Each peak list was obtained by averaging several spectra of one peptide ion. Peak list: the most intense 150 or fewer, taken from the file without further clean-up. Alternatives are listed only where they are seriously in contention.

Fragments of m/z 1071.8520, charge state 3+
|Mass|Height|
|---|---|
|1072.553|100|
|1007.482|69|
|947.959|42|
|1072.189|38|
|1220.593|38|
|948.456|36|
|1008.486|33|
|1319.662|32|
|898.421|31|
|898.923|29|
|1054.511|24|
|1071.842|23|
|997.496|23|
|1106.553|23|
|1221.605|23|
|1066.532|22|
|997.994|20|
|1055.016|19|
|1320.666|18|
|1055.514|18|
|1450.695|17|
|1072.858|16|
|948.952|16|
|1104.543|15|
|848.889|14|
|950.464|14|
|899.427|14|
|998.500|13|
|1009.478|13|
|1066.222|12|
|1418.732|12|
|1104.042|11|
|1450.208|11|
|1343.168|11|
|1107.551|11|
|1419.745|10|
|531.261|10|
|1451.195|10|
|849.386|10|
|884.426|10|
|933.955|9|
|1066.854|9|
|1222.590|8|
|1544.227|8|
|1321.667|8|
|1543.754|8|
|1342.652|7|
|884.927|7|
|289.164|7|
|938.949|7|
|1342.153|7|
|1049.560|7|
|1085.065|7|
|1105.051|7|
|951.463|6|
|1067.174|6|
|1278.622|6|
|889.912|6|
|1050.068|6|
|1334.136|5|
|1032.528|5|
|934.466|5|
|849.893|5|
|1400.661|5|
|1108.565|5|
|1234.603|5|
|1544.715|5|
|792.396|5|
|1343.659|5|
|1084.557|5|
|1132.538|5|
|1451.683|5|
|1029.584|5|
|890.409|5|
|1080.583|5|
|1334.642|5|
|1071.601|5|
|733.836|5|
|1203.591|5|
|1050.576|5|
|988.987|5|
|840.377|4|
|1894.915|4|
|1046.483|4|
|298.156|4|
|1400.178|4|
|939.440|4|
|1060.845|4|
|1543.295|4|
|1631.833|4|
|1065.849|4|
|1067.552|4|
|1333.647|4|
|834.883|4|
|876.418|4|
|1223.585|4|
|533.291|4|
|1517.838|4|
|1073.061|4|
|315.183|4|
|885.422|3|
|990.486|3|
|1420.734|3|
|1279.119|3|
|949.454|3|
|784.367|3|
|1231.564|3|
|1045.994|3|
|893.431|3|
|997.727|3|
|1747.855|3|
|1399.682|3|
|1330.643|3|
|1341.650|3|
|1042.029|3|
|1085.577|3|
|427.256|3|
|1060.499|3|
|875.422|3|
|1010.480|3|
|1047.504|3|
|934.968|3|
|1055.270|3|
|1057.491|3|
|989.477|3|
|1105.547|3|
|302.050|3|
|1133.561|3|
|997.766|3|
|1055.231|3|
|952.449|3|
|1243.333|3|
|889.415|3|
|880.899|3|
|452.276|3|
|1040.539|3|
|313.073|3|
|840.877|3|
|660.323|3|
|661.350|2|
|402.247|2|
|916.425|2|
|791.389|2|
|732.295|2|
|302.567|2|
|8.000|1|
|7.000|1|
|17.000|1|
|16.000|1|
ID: KWTDQSGQDRYTTEVVVNVGGTMQMLGGR (99%)
Theoretical neutral mass: 3212.5343 Da | Cleavages seen: 20 of 28 | Species: Escherichia coli
Fragment annotation: 289.164 y(3), 298.156 b(2)-NH3, 315.183 b(2), 402.247 y(4), 427.256 int(EVVV), 531.261 b(4), 533.291 y(5), 660.323 y(13)^2, 661.350 y(6), 733.836 b(12)^2, 784.367 b(13)^2, 792.396 y(7), 840.377 b(14)-NH3^2, 840.877 b(14)-NH3^2 isotope, 848.889 b(14)^2, 849.386 b(14)^2 isotope, 849.893 b(14)^2 2nd isotope, 875.422 y(8)-H2O, 876.418 y(8)-NH3, 889.415 b(15)-H2O^2, 889.912 b(15)-NH3^2, 890.409 b(15)-NH3^2 isotope, 893.431 y(8), 898.421 b(15)^2, 898.923 b(15)^2 isotope, 899.427 b(15)^2 2nd isotope, 938.949 b(16)-H2O^2, 939.440 b(16)-H2O^2 isotope, 947.959 b(16)^2, 948.456 b(16)^2 isotope, 948.952 b(16)^2 2nd isotope, 949.454 b(16)^2 3rd isotope, 950.464 y(9), 951.463 y(9) isotope, 988.987 b(17)-NH3^2, 989.477 y(10)-H2O, 990.486 y(10)-H2O isotope, 997.496 b(17)^2, 997.994 b(17)^2 isotope, 998.500 b(17)^2 2nd isotope, 1007.482 y(10), 1008.486 y(10) isotope, 1009.478 y(10) 2nd isotope, 1010.480 y(10) 3rd isotope, 1045.994 b(18)-NH3^2, 1046.483 b(18)-NH3^2 isotope, 1054.511 b(18)^2, 1055.016 b(18)^2 isotope, 1055.514 b(18)^2 2nd isotope, 1065.849 precursor-H2O^3, 1084.557 y(20)^2, 1085.065 y(20)^2 isotope, 1085.577 y(20)^2 2nd isotope, 1104.042 b(19)^2, 1104.543 b(19)^2 isotope, 1105.051 b(19)^2 2nd isotope, 1105.547 b(19)^2 3rd isotope, 1106.553 y(11), 1107.551 y(11) isotope, 1108.565 y(11) 2nd isotope, 1132.538 b(20)^2, 1133.561 y(21)-NH3^2, 1203.591 y(12)-NH3, 1220.593 y(12), 1221.605 y(12) isotope, 1222.590 y(12) 2nd isotope, 1223.585 y(12) 3rd isotope, 1234.603 y(23)^2, 1319.662 y(13), 1320.666 y(13) isotope, 1321.667 y(13) 2nd isotope, 1333.647 y(25)-NH3^2, 1334.136 y(25)-NH3^2 isotope, 1334.642 y(25)-NH3^2 2nd isotope, 1342.153 y(25)^2, 1342.652 y(25)^2 isotope, 1343.168 y(25)^2 2nd isotope, 1343.659 y(25)^2 3rd isotope, 1399.682 y(26)^2, 1400.178 y(26)^2 isotope, 1400.661 y(26)^2 2nd isotope, 1418.732 y(14), 1419.745 y(14) isotope, 1420.734 y(14) 2nd isotope, 1450.208 y(27)^2, 1450.695 y(27)^2 isotope, 1451.195 y(27)^2 2nd isotope, 1451.683 y(27)^2 3rd isotope, 1747.855 y(17), 1894.915 b(16)

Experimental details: The sample was taken from Escherichia coli. Fragmented using HCD.